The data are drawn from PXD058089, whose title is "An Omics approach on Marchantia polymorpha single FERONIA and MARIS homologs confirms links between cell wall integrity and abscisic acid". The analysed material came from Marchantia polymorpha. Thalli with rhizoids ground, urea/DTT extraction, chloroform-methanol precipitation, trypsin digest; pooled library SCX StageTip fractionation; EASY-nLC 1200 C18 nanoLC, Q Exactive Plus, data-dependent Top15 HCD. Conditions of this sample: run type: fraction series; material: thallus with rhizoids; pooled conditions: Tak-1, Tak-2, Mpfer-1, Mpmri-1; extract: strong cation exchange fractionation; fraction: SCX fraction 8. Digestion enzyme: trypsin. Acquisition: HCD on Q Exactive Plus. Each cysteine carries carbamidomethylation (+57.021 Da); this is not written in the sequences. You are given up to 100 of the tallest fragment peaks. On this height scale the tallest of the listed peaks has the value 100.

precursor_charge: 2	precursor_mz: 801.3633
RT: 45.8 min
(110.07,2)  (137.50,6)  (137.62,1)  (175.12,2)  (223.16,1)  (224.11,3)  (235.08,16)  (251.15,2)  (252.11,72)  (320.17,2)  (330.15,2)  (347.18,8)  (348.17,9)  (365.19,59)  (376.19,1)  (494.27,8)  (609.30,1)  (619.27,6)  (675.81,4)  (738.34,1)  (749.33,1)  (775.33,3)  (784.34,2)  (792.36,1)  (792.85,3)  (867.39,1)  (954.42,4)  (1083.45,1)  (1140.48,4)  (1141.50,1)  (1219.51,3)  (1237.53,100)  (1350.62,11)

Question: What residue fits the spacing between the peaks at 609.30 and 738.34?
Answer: The difference is 129.04, which corresponds to glutamate (E), residue mass 129.04.

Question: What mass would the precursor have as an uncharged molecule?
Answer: 1600.712 Da, where the mass equals 2 times (m/z − 1.00728).

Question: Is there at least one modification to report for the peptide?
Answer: No, nothing to report.

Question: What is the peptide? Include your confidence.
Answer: NHLPGESEEDFATR, probability 99%

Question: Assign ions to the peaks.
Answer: 175.12 [y1], 494.27 [y4], 609.30 [y5], 738.34 [y6], 867.39 [y7], 954.42 [y8], 1083.45 [y9], 1140.48 [y10], 1237.53 [y11], 619.27 [y11 2+], 1350.62 [y12], 675.81 [y12 2+], 252.11 [b2], 365.19 [b3], 1219.51 [y11-H2O], 235.08 [b2-NH3], 347.18 [b3-H2O], 348.17 [b3-NH3], 224.11 [a2], 792.36 [precursor-H2O 2+], 792.85 [precursor-NH3 2+], 223.16 [int HL-CO], 251.15 [int HL], 110.07 [imm(H)]